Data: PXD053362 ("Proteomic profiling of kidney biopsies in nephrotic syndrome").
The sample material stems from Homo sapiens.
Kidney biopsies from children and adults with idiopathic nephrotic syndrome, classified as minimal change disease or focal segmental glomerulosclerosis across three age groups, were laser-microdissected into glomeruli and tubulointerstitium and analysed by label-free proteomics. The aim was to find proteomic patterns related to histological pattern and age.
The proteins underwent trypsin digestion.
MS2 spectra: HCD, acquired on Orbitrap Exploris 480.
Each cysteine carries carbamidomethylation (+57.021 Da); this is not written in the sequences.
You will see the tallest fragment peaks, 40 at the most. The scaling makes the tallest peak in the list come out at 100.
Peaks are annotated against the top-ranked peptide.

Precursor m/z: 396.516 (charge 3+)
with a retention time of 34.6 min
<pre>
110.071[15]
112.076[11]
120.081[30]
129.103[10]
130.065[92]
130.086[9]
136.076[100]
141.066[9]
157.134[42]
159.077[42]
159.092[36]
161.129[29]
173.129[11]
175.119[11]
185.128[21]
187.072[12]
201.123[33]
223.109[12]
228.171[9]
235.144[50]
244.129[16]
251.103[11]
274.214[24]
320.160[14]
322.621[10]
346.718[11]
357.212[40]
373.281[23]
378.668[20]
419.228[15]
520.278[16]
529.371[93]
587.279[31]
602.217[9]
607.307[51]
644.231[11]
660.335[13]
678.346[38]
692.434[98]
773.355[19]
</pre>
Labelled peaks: no assignments
Top candidate: unknown
Measured neutral mass: 1186.526 Da